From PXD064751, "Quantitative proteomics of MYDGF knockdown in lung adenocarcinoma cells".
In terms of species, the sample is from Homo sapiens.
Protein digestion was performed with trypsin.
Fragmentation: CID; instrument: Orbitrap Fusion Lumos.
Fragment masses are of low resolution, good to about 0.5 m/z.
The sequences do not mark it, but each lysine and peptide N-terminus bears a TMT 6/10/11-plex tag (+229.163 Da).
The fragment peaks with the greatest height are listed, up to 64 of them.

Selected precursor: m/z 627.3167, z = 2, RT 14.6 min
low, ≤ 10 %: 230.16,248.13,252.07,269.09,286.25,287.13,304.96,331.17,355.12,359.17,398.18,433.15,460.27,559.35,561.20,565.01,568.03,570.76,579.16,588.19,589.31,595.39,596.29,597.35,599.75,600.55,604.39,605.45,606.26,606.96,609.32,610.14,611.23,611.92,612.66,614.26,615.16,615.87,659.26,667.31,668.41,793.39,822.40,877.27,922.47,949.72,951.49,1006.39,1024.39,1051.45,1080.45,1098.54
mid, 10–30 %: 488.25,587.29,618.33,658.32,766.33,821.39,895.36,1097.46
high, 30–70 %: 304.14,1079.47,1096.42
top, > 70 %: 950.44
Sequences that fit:
* EEVAYEER - 99%
Molecular formula: C51[13C]4H85N12[15N]O20; Bond coverage: 7 of 7; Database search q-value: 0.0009; From protein: Heme-binding protein 1 (HEBP1, Q9NRV9); Location: 27-34; Taxon: Homo sapiens; Precursor neutral mass: 1252.619 Da
Annotated peaks:
286.25 y(2)-18
287.13 y(2)-17
304.14 y(2)
331.17 a(1)
359.17 b(1)
433.15 y(3)
460.27 a(2)
488.25 b(2)
587.29 b(3)
588.19 b(3)+i
596.29 y(4)
597.35 y(4)+i
618.33 parent-18^2
658.32 b(4)
659.26 b(4)+i
667.31 y(5)
668.41 y(5)+i
766.33 y(6)
793.39 a(5)
821.39 b(5)
822.40 b(5)+i
895.36 y(7)
922.47 a(6)
950.44 b(6)
951.49 b(6)+i
1051.45 a(7)
1079.47 b(7)
1080.45 b(7)+i